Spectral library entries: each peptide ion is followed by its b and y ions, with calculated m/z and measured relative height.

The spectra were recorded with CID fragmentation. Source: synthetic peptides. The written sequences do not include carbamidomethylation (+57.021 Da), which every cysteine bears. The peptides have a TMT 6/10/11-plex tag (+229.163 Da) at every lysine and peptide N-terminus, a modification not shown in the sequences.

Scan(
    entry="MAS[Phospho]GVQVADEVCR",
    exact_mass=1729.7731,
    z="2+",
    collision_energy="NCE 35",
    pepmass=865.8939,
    peakList=[(335.150, 40, "y2"), (361.211, 170, "b1"), (375.166, 10, "y6(2+)"), (432.248, 200, "b2"), (434.218, 170, "y3"), (488.729, 20, "y8(2+)"), (538.264, 40, "y9(2+)"), (563.261, 999, "y4"), (599.246, 20, "b3"), (650.274, 40, "y11(2+)"), (656.268, 40, "b4"), (678.288, 250, "y5"), (685.792, 40, "y12(2+)"), (749.325, 390, "y6"), (755.336, 360, "b5"), (848.393, 809, "y7"), (883.395, 100, "b6"), (976.452, 360, "y8"), (982.463, 170, "b7"), (1053.500, 140, "b8"), (1075.520, 90, "y9"), (1132.542, 969, "y10"), (1168.527, 470, "b9"), (1297.570, 80, "b10"), (1299.540, 110, "y11"), (1370.577, 40, "y12"), (1396.638, 40, "b11"), (1556.669, 80, "b12")]
)

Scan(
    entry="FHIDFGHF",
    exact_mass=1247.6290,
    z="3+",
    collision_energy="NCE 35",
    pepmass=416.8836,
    peakList=[(166.086, 140, "y1"), (257.652, 240, "b2(2+)"), (303.145, 60, "y2"), (314.194, 140, "b3(2+)"), (360.167, 60, "y3"), (368.177, 410, "y6(2+)"), (371.708, 410, "b4(2+)"), (377.239, 120, "b1"), (436.706, 10, "y7(2+)"), (445.242, 30, "b5(2+)"), (473.753, 220, "b6(2+)"), (507.235, 310, "y4"), (514.298, 999, "b2"), (542.282, 659, "b7(2+)"), (622.262, 589, "y5"), (627.382, 20, "b3"), (735.346, 110, "y6"), (742.409, 50, "b4"), (889.477, 30, "b5"), (946.498, 90, "b6")]
)

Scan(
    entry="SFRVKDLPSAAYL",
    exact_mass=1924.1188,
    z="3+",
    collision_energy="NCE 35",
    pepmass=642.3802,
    peakList=[(295.165, 50, "y2"), (366.202, 20, "y3"), (437.239, 40, "y4"), (538.853, 40, "b5(2+)"), (596.366, 999, "b6(2+)"), (620.372, 20, "b3"), (621.324, 130, "y6"), (653.384, 60, "y10(2+)"), (731.435, 20, "y11(2+)"), (734.408, 160, "y7"), (744.951, 50, "b9(2+)"), (780.469, 260, "b10(2+)"), (804.969, 20, "y12(2+)"), (815.988, 839, "b11(2+)"), (849.435, 20, "y8"), (897.519, 160, "b12(2+)")]
)

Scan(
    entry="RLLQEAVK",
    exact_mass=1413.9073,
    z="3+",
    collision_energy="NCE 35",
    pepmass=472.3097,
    peakList=[(193.639, 120, "b1(2+)"), (250.181, 50, "b2(2+)"), (306.723, 90, "b3(2+)"), (370.753, 260, "b4(2+)"), (376.276, 999, "y1"), (386.271, 70, "b1"), (435.274, 909, "b5(2+)"), (458.787, 90, "y6(2+)"), (475.344, 50, "y2"), (499.355, 20, "b2"), (520.327, 290, "b7(2+)"), (546.381, 699, "y3"), (612.439, 90, "b3"), (675.424, 270, "y4"), (740.498, 50, "b4"), (803.482, 30, "y5"), (869.541, 60, "b5"), (916.567, 50, "y6"), (940.578, 60, "b6"), (1029.651, 10, "y7"), (1039.646, 60, "b7")]
)

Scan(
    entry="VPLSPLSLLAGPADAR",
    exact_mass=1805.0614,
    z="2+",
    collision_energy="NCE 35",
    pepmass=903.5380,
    peakList=[(329.239, 250, "b1"), (529.273, 20, "y5"), (539.375, 40, "b3"), (586.294, 80, "y6"), (626.407, 80, "b4"), (657.331, 60, "y7"), (739.422, 60, "y15(2+)"), (770.416, 50, "y8"), (836.544, 20, "b6"), (883.500, 20, "y9"), (923.576, 10, "b7"), (970.532, 40, "y10"), (1036.660, 30, "b8"), (1149.745, 50, "b9"), (1180.668, 190, "y12"), (1220.782, 70, "b10"), (1267.700, 70, "y13"), (1277.803, 30, "b11"), (1380.785, 20, "y14"), (1477.837, 999, "y15"), (1560.920, 230, "b14"), (1631.957, 10, "b15")]
)

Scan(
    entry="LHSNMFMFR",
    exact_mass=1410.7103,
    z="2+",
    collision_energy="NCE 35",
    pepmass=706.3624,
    peakList=[(322.187, 50, "y2"), (341.198, 340, "b4(2+)"), (343.254, 539, "b1"), (406.718, 470, "b5(2+)"), (453.228, 100, "y3"), (466.710, 320, "y7(2+)"), (480.313, 669, "b2"), (535.239, 220, "y8(2+)"), (545.772, 150, "b7(2+)"), (567.345, 90, "b3"), (600.296, 110, "y4"), (619.307, 110, "b8(2+)"), (681.388, 170, "b4"), (731.337, 90, "y5"), (812.429, 230, "b5"), (845.380, 180, "y6"), (932.412, 589, "y7"), (959.497, 250, "b6"), (1069.471, 999, "y8"), (1090.537, 250, "b7"), (1237.606, 190, "b8")]
)

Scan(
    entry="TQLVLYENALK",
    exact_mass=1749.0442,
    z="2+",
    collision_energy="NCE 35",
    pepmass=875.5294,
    peakList=[(331.218, 150, "b1"), (376.276, 480, "y1"), (459.276, 330, "b2"), (489.360, 290, "y2"), (560.397, 190, "y3"), (572.361, 679, "b3"), (589.853, 130, "y8(2+)"), (646.395, 20, "y9(2+)"), (671.429, 939, "b4"), (674.440, 500, "y4"), (710.424, 30, "y10(2+)"), (784.513, 779, "b5"), (803.482, 360, "y5"), (947.576, 360, "b6"), (966.546, 829, "y6"), (1076.619, 390, "b7"), (1079.630, 999, "y7"), (1178.698, 500, "y8"), (1190.662, 190, "b8"), (1261.699, 300, "b9"), (1291.782, 230, "y9"), (1374.783, 320, "b10"), (1419.841, 170, "y10")]
)

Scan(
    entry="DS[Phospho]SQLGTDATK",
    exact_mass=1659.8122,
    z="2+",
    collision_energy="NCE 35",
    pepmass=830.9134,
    peakList=[(345.197, 370, "b1"), (376.276, 210, "y1"), (477.323, 130, "y2"), (512.195, 130, "b2"), (548.361, 999, "y3"), (575.319, 10, "y9(2+)"), (599.228, 30, "b3"), (658.818, 20, "y10(2+)"), (663.387, 140, "y4"), (727.286, 240, "b4"), (764.435, 360, "y5"), (821.457, 909, "y6"), (840.370, 150, "b5"), (897.392, 80, "b6"), (934.541, 300, "y7"), (998.439, 30, "b7"), (1062.599, 70, "y8"), (1113.466, 519, "b8"), (1149.631, 450, "y9"), (1184.503, 50, "b9"), (1285.551, 50, "b10"), (1316.630, 170, "y10")]
)

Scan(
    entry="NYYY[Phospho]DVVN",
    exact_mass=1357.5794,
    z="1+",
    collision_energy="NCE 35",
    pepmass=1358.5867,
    peakList=[(507.276, 40, "b2"), (670.340, 80, "b3"), (913.369, 120, "b4"), (1028.396, 759, "b5"), (1127.465, 589, "b6"), (1226.533, 999, "b7")]
)

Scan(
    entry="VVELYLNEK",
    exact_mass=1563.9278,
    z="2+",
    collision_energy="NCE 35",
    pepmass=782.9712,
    peakList=[(329.239, 500, "b1"), (376.276, 470, "y1"), (428.307, 350, "b2"), (504.800, 20, "y6(2+)"), (505.318, 180, "y2"), (557.350, 989, "b3"), (618.855, 30, "y8(2+)"), (619.361, 629, "y3"), (670.434, 709, "b4"), (732.445, 659, "y4"), (833.497, 649, "b5"), (895.509, 939, "y5"), (946.581, 460, "b6"), (1008.593, 779, "y6"), (1060.624, 210, "b7"), (1137.635, 669, "y7"), (1189.667, 420, "b8"), (1236.704, 999, "y8")]
)

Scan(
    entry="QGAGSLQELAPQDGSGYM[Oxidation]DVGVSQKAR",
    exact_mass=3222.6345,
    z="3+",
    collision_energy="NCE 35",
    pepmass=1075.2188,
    peakList=[(487.801, 50, "y7(2+)"), (537.335, 450, "y8(2+)"), (630.341, 50, "b5"), (743.425, 50, "b6"), (818.505, 699, "y5"), (850.435, 999, "y14(2+)"), (871.484, 100, "b7"), (974.594, 100, "y7"), (1000.526, 150, "b8"), (1020.505, 599, "y17(2+)"), (1056.023, 250, "y18(2+)"), (1113.610, 250, "b9"), (1177.086, 50, "y20(2+)"), (1184.647, 649, "b10"), (1369.684, 50, "y24(2+)"), (1433.714, 100, "y26(2+)"), (1524.786, 749, "b13")]
)

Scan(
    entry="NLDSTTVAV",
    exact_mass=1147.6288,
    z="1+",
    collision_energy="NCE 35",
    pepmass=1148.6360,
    peakList=[(344.213, 20, "b1"), (457.297, 60, "b2"), (572.324, 400, "b3"), (659.356, 90, "b4"), (760.404, 170, "b5"), (861.452, 440, "b6"), (960.520, 999, "b7"), (1031.557, 949, "b8")]
)